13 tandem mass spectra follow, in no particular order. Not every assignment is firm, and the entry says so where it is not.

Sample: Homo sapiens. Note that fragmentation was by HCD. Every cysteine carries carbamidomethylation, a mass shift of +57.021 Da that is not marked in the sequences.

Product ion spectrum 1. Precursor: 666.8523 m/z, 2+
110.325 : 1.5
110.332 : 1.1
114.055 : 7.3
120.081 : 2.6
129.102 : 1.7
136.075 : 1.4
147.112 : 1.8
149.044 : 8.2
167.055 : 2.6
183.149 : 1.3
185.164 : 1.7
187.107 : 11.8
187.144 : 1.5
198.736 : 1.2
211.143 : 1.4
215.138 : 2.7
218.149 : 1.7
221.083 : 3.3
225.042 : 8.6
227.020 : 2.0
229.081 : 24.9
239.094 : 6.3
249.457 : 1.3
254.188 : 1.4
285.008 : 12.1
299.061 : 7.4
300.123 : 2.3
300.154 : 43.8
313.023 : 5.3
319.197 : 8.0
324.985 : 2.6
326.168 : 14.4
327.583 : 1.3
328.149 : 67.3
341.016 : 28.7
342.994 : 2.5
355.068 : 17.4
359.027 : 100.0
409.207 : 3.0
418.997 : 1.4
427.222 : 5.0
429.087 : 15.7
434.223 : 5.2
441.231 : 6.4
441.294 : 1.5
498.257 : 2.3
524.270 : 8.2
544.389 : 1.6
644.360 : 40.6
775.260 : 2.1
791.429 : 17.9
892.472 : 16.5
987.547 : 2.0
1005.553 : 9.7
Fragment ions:
y1	147.112
y2	218.149
y3	319.197
y4	434.223
y6	644.360
y7	791.429
y8	892.472
y9	1005.553
b1	114.055
b2	229.081
b3	328.149
b4	441.231
y1-H2O	129.102
y9-H2O	987.547
b5-H2O	524.270
a3	300.154
internal PL-CO	183.149
internal IT-CO	187.144
internal PL	211.143
internal IT	215.138
internal PLD	326.168
internal PLDTA	498.257
imm F	120.081
ID: (+42.01)-ADVITFPLDTAK - 99%
Modified residues: acetylation on the N-terminus
Theoretical neutral mass: 1331.6973 Da
Explained intensity: 52%
Taxon: Homo sapiens

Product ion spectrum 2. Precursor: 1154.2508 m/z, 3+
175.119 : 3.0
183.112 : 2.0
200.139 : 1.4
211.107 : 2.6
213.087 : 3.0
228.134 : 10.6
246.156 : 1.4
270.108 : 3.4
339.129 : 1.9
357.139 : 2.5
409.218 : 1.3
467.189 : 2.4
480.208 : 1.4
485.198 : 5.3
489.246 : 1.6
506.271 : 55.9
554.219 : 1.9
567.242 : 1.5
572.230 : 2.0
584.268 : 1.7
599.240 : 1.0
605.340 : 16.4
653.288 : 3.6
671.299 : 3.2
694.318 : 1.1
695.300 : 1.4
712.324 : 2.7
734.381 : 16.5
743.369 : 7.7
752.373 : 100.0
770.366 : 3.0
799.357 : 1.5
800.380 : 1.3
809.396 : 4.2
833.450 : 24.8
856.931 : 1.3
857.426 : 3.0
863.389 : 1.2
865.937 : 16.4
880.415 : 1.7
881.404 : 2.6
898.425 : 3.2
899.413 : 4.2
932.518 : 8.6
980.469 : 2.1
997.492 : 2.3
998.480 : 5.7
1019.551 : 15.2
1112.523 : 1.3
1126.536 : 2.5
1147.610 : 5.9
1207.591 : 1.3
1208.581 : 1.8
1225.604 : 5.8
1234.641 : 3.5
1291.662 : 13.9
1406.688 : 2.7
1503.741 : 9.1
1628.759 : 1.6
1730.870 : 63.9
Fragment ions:
y1	175.119
y2	246.156
y3	409.218
y4	506.271
y5	605.340
y6	734.381
y7	833.450
y8	932.518
y9	1019.551
y10	1147.610
y11	1234.641
y12	1291.662
y13	1406.688
y14	1503.741
y14++	752.373
y15++	809.396
y4-NH3	489.246
y14-H2O++	743.369
y16-H2O++	856.931
internal QV-CO	200.139
internal DP	213.087
internal QV	228.134
internal PDG	270.108
internal PDGS	357.139
internal PDGSQ	485.198
internal PDGSQS	572.230
ID: (+43.01)-AQVDPKKTIQMGSFRINPDGSQSVVEVPYAR - 90%
Modified residues: carbamylation on the N-terminus
Theoretical neutral mass: 3459.7569 Da
Explained intensity: 67%
Taxon: Homo sapiens

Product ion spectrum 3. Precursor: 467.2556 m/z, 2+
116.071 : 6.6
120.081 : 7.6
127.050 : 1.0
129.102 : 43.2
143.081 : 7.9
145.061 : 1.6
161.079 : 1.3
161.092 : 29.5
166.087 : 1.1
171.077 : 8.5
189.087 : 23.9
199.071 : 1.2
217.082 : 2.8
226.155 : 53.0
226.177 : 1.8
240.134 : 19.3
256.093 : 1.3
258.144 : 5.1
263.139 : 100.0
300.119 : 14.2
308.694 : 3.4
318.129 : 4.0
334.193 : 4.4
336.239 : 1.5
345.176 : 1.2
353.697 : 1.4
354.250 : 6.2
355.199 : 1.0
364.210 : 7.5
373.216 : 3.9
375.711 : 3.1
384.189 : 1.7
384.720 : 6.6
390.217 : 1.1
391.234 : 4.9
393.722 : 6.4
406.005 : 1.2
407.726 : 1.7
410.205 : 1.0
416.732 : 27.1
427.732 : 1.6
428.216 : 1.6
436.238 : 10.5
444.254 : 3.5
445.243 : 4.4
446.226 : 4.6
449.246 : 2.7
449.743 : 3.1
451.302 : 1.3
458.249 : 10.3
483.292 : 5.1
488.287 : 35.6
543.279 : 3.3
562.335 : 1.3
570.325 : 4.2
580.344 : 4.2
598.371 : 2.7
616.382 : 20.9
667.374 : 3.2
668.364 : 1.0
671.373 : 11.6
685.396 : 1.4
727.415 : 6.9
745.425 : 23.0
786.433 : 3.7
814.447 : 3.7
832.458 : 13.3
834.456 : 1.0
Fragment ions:
y1	166.087
y2	263.139
y3	391.234
y4	488.287
y5	616.382
y5++	308.694
y6	745.425
y6++	373.216
y7	832.458
y7++	416.732
b2	189.087
b3	318.129
b4	446.226
b5	543.279
b6	671.373
b7++	384.720
y6-H2O	727.415
y6-H2O++	364.210
y7-H2O	814.447
y7-H2O++	407.726
b2-H2O	171.077
b3-H2O	300.119
b4-H2O	428.216
b7-H2O++	375.711
a2	161.092
prec-H2O++	458.249
internal SE-H2O	199.071
internal SE	217.082
internal KP	226.155
internal EK-H2O	240.134
internal EK	258.144
internal SEK	345.176
internal KPK	354.250
internal EKP	355.199
internal KPKP	451.302
internal EKPK	483.292
imm F	120.081
ID: TSEKPKPF - 99%
Modified residues: none
Theoretical neutral mass: 932.4967 Da
Explained intensity: 78%
Taxon: Homo sapiens

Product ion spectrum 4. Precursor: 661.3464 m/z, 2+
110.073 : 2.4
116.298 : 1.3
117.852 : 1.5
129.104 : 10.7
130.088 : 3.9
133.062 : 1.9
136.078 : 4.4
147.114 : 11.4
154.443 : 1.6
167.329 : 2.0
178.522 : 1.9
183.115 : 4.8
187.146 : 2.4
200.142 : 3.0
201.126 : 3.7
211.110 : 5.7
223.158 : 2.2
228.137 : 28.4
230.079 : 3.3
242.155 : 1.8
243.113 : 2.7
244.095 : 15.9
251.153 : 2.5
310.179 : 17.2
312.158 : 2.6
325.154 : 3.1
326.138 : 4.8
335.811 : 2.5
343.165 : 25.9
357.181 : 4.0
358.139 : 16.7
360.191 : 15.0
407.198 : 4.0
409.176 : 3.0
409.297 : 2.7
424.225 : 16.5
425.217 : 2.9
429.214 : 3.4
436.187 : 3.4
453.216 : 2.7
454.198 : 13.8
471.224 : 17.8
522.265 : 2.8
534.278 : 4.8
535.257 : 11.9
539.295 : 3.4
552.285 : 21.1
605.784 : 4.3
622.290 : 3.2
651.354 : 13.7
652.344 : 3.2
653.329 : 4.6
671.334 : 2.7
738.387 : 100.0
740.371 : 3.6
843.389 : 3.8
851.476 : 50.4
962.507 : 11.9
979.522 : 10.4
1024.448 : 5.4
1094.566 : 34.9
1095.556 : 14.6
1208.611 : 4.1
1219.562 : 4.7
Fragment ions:
y1	147.114
y2	310.179
y3	424.225
y4	552.285
y5	651.354
y6	738.387
y7	851.476
y8	979.522
y9	1094.566
y10	1208.611
b2	228.137
b3	343.165
b4	471.224
y1-H2O	129.104
y1-NH3	130.088
y3-NH3	407.198
y4-NH3	535.257
y8-NH3	962.507
b2-NH3	211.110
b3-H2O	325.154
b3-NH3	326.138
b4-H2O	453.216
b4-NH3	454.198
b6-H2O	653.329
a2	200.142
prec-H2O++	652.344
internal IS-H2O	183.115
internal IS	201.126
internal ND	230.079
internal QI	242.155
internal QN	243.113
internal DQ	244.095
internal DQI	357.181
internal NDQ	358.139
internal SVQN	429.214
imm Y	136.078
ID: LNDQISVQNYK - 99%
Modified residues: none
Theoretical neutral mass: 1320.6674 Da
Explained intensity: 83%
Taxon: Homo sapiens

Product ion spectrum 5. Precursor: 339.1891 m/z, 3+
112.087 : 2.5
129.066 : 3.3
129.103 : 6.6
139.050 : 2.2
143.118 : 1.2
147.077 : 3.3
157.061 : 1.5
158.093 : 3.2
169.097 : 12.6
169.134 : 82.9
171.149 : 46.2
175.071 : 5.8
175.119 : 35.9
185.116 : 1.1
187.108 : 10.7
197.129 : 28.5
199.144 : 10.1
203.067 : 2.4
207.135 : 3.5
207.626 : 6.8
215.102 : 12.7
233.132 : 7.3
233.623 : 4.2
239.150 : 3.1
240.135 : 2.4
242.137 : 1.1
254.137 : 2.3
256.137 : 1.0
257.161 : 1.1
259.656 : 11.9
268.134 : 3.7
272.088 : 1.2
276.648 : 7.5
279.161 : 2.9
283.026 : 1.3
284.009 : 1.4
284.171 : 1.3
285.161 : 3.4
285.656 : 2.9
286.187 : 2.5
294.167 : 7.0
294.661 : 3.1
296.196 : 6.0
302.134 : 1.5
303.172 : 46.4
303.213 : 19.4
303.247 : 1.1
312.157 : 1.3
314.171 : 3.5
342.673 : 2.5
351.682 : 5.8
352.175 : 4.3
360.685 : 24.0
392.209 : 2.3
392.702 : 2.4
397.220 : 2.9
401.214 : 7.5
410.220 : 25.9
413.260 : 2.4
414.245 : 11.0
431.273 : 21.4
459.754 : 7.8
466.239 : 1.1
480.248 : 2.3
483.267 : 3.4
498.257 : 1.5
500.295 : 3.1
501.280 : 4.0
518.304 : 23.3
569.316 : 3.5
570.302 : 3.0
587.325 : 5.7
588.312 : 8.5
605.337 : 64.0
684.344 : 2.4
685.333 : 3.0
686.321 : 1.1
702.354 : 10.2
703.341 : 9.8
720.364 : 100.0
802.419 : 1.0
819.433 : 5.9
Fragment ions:
y1	175.119
y2	303.213
y3	431.273
y4	518.304
y4++	259.656
y5	605.337
y5++	303.172
y6	720.364
y6++	360.685
y7	819.433
y7++	410.220
y8++	459.754
b2	197.129
b3	296.196
b5	498.257
y1-NH3	158.093
y2-NH3	286.187
y3-H2O	413.260
y3-NH3	414.245
y3-NH3++	207.626
y4-H2O	500.295
y4-NH3	501.280
y5-H2O	587.325
y5-NH3	588.312
y5-H2O++	294.167
y5-NH3++	294.661
y6-H2O	702.354
y6-NH3	703.341
y6-H2O++	351.682
y6-NH3++	352.175
y7-H2O++	401.214
b5-H2O	480.248
a2	169.134
internal SS-CO	147.077
internal SS-H2O	157.061
internal VV-CO	171.149
internal SS	175.071
internal VD-CO	187.108
internal VV	199.144
internal DS	203.067
internal VD	215.102
internal QK	257.161
internal VDS	302.134
internal VVD	314.171
imm R-NH3	112.087
ID: PVVDSSQKR - 99%
Modified residues: none
Theoretical neutral mass: 1014.5458 Da
Explained intensity: 87%
Taxon: Homo sapiens

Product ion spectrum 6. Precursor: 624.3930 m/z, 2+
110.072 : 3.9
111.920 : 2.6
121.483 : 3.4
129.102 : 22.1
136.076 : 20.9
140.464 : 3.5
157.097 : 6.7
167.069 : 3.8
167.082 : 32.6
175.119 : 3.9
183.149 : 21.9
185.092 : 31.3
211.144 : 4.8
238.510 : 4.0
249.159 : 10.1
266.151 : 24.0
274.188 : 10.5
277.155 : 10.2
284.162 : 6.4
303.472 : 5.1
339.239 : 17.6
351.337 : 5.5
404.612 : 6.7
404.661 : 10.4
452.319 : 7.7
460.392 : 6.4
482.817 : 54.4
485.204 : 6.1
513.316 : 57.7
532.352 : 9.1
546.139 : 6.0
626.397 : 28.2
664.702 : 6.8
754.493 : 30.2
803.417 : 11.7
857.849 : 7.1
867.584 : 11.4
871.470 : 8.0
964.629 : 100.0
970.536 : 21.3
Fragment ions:
y1	175.119
y4	513.316
y5	626.397
y6	754.493
y7	867.584
y8	964.629
y8++	482.817
y9++	532.352
b2	185.092
b3	284.162
b2-H2O	167.082
b3-H2O	266.151
a2	157.097
internal PL-CO	183.149
internal PL	211.144
internal PLK	339.239
ID: PSVPLKIPLQR - 99%
Modified residues: none
Theoretical neutral mass: 1246.7761 Da
Explained intensity: 68%
Taxon: Homo sapiens

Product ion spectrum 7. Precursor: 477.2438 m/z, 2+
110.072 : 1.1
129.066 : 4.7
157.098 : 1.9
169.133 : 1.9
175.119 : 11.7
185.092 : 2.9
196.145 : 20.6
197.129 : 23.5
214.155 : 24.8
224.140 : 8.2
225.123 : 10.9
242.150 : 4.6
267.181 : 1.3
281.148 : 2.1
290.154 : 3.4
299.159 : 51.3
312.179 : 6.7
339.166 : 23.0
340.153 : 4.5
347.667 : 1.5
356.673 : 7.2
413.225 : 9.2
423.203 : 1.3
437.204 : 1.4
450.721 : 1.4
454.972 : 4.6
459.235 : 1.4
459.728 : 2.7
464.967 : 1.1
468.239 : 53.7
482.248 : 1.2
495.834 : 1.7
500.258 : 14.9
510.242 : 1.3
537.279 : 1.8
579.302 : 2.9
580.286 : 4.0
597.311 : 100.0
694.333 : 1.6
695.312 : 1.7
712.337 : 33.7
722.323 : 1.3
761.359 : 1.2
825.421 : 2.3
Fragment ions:
y1	175.119
y2	312.179
y3	413.225
y4	500.258
y5	597.311
y5++	299.159
y6	712.337
y6++	356.673
y7	825.421
b2	242.150
y4-H2O	482.248
y5-H2O	579.302
y5-NH3	580.286
y5-H2O++	290.154
y6-H2O	694.333
y6-NH3	695.312
y6-H2O++	347.667
b2-H2O	224.140
b2-NH3	225.123
b3-H2O	339.166
b3-NH3	340.153
b4-NH3	437.204
b7-H2O	761.359
a2	214.155
prec-H2O++	468.239
internal PS-CO	157.098
internal PS	185.092
imm H	110.072
ID: QIDPSTHR - 99%
Modified residues: none
Theoretical neutral mass: 952.4726 Da
Explained intensity: 84%
Taxon: Homo sapiens

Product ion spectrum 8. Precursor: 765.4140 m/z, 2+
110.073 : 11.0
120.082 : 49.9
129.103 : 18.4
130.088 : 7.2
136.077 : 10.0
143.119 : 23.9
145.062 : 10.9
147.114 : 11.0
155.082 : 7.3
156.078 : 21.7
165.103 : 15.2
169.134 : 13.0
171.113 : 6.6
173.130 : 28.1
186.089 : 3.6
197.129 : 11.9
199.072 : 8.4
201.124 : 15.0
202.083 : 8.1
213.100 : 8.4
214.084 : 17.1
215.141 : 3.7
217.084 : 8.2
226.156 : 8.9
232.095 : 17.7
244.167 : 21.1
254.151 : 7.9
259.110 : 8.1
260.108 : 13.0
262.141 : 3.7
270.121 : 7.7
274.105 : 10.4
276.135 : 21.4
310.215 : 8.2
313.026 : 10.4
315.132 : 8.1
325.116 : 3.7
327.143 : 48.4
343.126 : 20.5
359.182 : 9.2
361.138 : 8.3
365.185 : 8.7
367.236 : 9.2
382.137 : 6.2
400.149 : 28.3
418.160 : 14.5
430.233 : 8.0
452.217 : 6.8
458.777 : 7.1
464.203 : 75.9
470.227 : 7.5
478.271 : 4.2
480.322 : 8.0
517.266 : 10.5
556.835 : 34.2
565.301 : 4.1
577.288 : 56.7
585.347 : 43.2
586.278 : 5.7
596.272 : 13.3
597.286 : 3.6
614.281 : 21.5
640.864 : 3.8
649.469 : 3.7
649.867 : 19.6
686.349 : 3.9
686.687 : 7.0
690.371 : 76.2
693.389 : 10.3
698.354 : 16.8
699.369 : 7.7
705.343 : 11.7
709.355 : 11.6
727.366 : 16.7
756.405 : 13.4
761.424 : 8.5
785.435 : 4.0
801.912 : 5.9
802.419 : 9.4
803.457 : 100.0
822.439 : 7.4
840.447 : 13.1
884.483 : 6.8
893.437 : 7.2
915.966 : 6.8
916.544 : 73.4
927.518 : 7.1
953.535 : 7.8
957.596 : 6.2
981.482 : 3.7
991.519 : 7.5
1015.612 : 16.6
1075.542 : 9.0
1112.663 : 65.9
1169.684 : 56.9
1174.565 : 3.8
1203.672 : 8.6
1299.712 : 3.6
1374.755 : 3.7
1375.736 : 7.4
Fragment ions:
y1	156.078
y2	213.100
y3	270.121
y4	327.143
y5	464.203
y6	577.288
y7	690.371
y8	803.457
y9	916.544
y9++	458.777
y10	1015.612
y11	1112.663
y11++	556.835
y12	1169.684
y12++	585.347
y13++	649.867
y14++	693.389
b2	145.062
b3	232.095
b4	361.138
b5	418.160
b7	614.281
b8	727.366
b9	840.447
b10	953.535
b12	1203.672
b15	1374.755
y13-H2O++	640.864
b3-H2O	214.084
b4-H2O	343.126
b5-H2O	400.149
b7-H2O	596.272
b8-H2O	709.355
b9-H2O	822.439
b14-H2O	1299.712
a8	699.369
prec-H2O++	756.405
internal GP	155.082
internal PV-CO	169.134
internal PV	197.129
internal SE-H2O	199.072
internal SE	217.084
internal GPV	254.151
internal GSE	274.105
internal PVL	310.215
internal GPVL	367.236
internal PVLLLL	649.469
imm H	110.073
ID: SGSEGPVLLLLHGGGH - 99%
Modified residues: none
Theoretical neutral mass: 1528.7998 Da
Explained intensity: 68%
Taxon: Homo sapiens

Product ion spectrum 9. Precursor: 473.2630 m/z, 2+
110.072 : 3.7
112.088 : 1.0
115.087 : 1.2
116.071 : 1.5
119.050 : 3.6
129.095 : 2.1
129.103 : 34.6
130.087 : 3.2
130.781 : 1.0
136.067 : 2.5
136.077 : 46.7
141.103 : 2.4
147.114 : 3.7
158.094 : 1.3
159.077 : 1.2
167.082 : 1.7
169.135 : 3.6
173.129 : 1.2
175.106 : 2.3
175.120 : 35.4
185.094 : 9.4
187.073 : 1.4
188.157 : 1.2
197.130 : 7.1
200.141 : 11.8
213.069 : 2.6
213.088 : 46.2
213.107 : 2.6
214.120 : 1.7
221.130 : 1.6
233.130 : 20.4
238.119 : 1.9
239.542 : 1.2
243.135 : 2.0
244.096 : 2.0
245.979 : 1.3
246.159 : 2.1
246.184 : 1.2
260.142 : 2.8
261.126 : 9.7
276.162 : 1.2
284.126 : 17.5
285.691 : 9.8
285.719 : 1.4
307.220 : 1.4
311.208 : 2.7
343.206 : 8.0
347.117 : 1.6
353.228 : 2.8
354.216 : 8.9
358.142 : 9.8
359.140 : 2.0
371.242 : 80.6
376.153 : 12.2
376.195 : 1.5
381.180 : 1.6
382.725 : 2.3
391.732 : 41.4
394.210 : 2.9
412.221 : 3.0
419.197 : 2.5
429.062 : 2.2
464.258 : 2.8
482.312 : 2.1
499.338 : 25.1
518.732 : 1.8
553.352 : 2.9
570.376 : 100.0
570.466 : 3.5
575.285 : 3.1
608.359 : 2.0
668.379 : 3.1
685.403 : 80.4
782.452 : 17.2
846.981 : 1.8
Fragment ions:
y1	175.120
y3	371.242
y4	499.338
y5	570.376
y5++	285.691
y6	685.403
y6++	343.206
y7	782.452
y7++	391.732
b2	261.126
b3	376.153
b5	575.285
y1-NH3	158.094
y3-NH3	354.216
y4-NH3	482.312
y5-NH3	553.352
y6-NH3	668.379
y7-H2O++	382.725
b3-H2O	358.142
a2	233.130
prec-H2O++	464.258
internal DA-CO	159.077
internal PV-CO	169.135
internal PD-CO	185.094
internal DA	187.073
internal PV	197.130
internal AK	200.141
internal PD	213.088
internal PDA	284.126
internal PDAK	412.221
imm R-NH3	112.088
imm Y	136.077
ID: YPDAKPVR - 99%
Modified residues: none
Theoretical neutral mass: 944.5080 Da
Explained intensity: 84%
Taxon: Homo sapiens

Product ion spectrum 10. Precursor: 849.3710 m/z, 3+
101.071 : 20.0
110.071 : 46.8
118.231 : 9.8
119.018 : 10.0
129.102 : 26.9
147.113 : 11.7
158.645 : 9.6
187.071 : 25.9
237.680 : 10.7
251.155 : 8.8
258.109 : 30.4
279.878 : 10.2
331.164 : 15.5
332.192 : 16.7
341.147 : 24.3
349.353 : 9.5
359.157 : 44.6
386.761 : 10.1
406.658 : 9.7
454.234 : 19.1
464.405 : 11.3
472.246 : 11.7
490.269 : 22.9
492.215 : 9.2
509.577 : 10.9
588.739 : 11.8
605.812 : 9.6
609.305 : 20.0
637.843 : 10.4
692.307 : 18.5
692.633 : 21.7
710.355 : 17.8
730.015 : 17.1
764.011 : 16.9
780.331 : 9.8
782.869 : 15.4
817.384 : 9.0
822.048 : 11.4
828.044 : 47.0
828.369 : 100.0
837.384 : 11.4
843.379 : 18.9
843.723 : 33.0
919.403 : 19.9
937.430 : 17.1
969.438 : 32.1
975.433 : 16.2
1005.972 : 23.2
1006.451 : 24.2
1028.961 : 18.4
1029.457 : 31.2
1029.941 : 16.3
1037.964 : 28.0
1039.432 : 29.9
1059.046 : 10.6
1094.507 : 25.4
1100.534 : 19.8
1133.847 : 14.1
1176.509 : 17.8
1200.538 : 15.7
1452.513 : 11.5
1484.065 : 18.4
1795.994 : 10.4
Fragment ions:
y1	147.113
y3	332.192
y5	490.269
y11++	588.739
b2	187.071
b3	258.109
b4	359.157
b5	472.246
b6	609.305
b7	710.355
b11	1100.534
b16++	782.869
y1-H2O	129.102
y15-H2O++	780.331
b4-H2O	341.147
b5-H2O	454.234
a4	331.164
prec-CH4SO+++	828.044
prec-H2O+++	843.379
imm Q	101.071
imm H	110.071
ID: DAATLHTSTAMAAQHGM(+15.99)DDDGTGQK - 90%
Modified residues: oxidation on M17
Theoretical neutral mass: 2545.0809 Da
Explained intensity: 39%
Taxon: Homo sapiens

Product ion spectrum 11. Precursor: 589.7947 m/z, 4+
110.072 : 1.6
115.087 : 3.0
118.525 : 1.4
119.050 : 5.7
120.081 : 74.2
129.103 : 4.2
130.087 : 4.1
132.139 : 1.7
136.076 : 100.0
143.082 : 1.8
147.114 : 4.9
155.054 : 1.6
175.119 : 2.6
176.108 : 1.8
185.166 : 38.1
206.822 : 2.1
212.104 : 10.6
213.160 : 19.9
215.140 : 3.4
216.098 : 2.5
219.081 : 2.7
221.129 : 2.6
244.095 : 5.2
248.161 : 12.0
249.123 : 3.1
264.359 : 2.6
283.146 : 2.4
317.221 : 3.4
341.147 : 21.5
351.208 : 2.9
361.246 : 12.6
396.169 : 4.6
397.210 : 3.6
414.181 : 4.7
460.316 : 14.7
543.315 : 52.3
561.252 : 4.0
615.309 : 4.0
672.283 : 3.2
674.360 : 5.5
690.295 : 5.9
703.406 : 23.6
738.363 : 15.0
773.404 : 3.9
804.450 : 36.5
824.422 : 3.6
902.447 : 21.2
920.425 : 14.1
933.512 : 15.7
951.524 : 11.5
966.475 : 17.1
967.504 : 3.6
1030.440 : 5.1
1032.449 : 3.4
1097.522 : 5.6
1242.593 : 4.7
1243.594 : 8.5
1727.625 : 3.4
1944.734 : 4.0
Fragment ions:
y1	147.114
y2	248.161
y3	361.246
y4	460.316
y6	703.406
y7	804.450
y8	951.524
b2	213.160
b6	773.404
b7	902.447
b10	1242.593
y1-H2O	129.103
y1-NH3	130.087
y8-H2O	933.512
a2	185.166
internal PN	212.104
internal LT	215.140
internal TN	216.098
internal FT-CO	221.129
internal NE	244.095
internal FT	249.123
internal EPN	341.147
internal EFH-H2O	396.169
internal EFH	414.181
internal EFHF	561.252
imm H	110.072
imm F	120.081
imm Y	136.076
ID: VLEFHFEPNEYFTNEVLTK - 99%
Modified residues: none
Theoretical neutral mass: 2355.1423 Da
Explained intensity: 71%
Taxon: Homo sapiens

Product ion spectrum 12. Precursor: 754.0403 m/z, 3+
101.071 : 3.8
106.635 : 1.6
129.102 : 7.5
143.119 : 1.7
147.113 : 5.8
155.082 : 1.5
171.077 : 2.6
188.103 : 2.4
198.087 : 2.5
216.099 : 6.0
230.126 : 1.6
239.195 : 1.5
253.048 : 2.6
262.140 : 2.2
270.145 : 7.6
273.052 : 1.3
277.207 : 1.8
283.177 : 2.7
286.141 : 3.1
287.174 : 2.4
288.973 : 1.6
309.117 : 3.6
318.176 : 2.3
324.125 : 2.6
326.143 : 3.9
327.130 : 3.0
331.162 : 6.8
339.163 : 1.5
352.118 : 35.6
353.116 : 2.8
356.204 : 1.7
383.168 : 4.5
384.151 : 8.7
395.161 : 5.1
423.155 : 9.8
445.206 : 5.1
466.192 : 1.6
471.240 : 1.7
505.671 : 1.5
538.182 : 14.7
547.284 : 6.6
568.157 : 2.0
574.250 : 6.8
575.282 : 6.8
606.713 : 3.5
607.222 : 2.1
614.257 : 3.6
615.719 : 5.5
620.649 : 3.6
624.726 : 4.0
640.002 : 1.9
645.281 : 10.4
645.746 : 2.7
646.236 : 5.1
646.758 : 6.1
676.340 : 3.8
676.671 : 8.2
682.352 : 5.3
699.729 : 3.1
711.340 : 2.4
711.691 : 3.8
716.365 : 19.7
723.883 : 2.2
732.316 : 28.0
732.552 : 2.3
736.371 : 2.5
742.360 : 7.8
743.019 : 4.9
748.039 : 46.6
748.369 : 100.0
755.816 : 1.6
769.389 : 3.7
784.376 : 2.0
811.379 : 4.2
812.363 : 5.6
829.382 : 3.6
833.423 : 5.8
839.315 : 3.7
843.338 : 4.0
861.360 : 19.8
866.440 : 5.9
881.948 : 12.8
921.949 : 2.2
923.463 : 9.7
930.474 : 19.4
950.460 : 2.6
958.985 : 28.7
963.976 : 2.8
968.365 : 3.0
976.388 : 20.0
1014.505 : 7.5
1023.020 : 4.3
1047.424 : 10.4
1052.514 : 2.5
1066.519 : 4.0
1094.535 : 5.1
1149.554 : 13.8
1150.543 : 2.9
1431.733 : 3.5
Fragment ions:
y1	147.113
y3	318.176
y5	575.282
y7	769.389
y8	866.440
y9	923.463
y10	1052.514
y11	1149.554
y14	1431.733
y14++	716.365
y16++	833.423
y17++	881.948
y18++	930.474
y19++	958.985
y20++	1023.020
y21++	1066.519
b2	216.099
y1-H2O	129.102
y18-NH3++	921.949
y19-NH3++	950.460
y20-NH3++	1014.505
b2-H2O	198.087
b3-H2O	326.143
b3-NH3	327.130
b4-H2O	383.168
b4-NH3	384.151
b8-H2O	811.379
b8-NH3	812.363
b11-NH3	1094.535
b11-H2O++	547.284
a1	101.071
a2	188.103
prec-H2O+++	748.039
prec-NH3+++	748.369
internal GP	155.082
internal PGK	283.177
ID: QSQGPPPHPGKPEGPPPQEGNK - 99%
Modified residues: none
Theoretical neutral mass: 2259.1032 Da
Explained intensity: 53%
Taxon: Homo sapiens

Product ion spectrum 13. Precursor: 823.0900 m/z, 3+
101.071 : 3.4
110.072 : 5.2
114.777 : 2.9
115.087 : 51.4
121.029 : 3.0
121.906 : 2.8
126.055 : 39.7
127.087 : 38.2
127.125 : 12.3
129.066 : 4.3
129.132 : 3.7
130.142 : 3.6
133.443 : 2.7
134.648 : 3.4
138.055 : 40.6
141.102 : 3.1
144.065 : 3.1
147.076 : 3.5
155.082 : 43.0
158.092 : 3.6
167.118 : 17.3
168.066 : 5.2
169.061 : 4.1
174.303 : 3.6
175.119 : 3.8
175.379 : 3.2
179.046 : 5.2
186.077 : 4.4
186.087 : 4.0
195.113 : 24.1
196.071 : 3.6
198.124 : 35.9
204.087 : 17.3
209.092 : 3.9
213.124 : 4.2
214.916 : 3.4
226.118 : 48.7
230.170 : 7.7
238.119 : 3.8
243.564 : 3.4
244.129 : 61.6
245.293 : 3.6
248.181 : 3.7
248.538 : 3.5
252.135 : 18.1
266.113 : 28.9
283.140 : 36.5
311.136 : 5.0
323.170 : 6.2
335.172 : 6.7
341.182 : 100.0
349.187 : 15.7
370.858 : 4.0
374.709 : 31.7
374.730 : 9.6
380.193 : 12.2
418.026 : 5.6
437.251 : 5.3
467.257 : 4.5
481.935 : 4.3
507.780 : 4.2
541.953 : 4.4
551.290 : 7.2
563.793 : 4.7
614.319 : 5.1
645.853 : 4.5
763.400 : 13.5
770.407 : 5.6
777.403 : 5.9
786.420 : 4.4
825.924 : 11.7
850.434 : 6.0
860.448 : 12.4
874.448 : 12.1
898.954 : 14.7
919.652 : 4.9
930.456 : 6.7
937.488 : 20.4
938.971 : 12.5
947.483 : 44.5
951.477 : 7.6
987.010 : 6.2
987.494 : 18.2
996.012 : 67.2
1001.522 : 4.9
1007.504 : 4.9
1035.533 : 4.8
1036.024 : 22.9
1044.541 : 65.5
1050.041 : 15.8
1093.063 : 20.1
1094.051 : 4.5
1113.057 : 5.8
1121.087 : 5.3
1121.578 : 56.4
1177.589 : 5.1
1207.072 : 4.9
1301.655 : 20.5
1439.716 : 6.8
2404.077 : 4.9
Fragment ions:
y1	147.076
y2	244.129
y3	341.182
y12	1301.655
y16++	850.434
y17++	898.954
y18++	947.483
y19++	996.012
y20++	1044.541
y21++	1093.063
y22++	1121.578
b2	226.118
b3	283.140
b4	380.193
y1-H2O	129.066
y3-H2O	323.170
y18-NH3++	938.971
y19-NH3++	987.494
y20-NH3++	1036.024
y22-NH3++	1113.057
b2-NH3	209.092
b3-NH3	266.113
a2	198.124
internal GP-CO	127.087
internal GP	155.082
internal QG-CO	158.092
internal PP-CO	167.118
internal QG	186.087
internal PP	195.113
internal GPP	252.135
internal GPPP	349.187
internal PRPAQ(+0.98)	551.290
imm Q	101.071
ID: PQGPPPPPQGGRPPRPAQ(+0.98)GQQPPQ - 35%; alternatively PQGPPPPPQGGRPPRPAQGQ(+0.98)QPPQ - 30%; alternatively PQGPPPPPQGGRPPRPAQGQQ(+0.98)PPQ - 30%
Taxon: Homo sapiens